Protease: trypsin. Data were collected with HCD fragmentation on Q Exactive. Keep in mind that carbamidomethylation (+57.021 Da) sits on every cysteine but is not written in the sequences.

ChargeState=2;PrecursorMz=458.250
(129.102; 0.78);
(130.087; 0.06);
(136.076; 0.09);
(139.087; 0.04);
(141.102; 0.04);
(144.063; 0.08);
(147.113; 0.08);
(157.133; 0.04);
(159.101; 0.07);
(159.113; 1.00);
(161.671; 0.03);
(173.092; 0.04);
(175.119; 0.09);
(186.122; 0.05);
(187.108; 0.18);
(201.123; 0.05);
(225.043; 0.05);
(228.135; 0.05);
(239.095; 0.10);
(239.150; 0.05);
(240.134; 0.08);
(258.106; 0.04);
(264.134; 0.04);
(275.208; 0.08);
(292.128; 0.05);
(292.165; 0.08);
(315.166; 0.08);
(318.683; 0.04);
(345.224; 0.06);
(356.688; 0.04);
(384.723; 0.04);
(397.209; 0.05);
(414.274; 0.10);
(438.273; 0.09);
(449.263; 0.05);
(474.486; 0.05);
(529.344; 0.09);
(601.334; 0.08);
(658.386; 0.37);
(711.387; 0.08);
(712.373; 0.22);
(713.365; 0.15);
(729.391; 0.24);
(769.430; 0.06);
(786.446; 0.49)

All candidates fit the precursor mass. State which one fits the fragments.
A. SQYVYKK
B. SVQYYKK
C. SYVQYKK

Answer B: SVQYYKK. The b and y ion matches total 3 for A, 7 for B and 3 for C.

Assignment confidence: 99%
Peaks accounted for: 147.113 y1, 275.208 y2, 438.273 y3, 601.334 y4, 729.391 y5, 187.108 b2, 315.166 b3, 129.102 y1-H2O, 130.087 y1-NH3, 712.373 y5-NH3, 356.688 y5-NH3^2, 159.113 a2, 136.076 immonium Y